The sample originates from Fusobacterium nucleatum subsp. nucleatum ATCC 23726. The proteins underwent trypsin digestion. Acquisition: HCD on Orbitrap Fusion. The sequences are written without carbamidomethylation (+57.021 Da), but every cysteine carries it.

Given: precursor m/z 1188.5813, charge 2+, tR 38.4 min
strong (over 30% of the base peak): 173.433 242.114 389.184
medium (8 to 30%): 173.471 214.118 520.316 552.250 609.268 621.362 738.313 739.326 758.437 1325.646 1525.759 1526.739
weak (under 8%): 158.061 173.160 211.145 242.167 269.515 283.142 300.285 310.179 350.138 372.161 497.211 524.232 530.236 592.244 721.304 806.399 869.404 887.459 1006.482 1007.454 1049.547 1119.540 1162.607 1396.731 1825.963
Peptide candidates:
* [+26.0157]-SQFYGEIEAYLYQHTPLYK, probability 0.85
Monoisotopic mass: 2375.1474 Da | Precursor mass error: +0.3 ppm | Intensity explained: 57% | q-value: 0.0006 | Source protein: Major outer membrane protein (HMPREF0397_1003, D5RCR8) | Position in protein: 261-279 | Taxon: Fusobacterium nucleatum | Measured neutral mass: 2375.148 Da | Order not fixed by the main ion series: S1-Q2, A9-L11, Y12-H14, P16-L17, Y18-K19
Peak assignments:
211.145  int(PL)
214.118  a2
242.114  b2
310.179  y2
350.138  int(YGE)
372.161  b3-NH3
389.184  b3
520.316  y4
530.236  int(YQHT)
552.250  b4
592.244  b5-NH3
609.268  b5
621.362  y5
738.313  b6
869.404  b14-H2O^2
1049.547  y8
1396.731  y11
1525.759  y12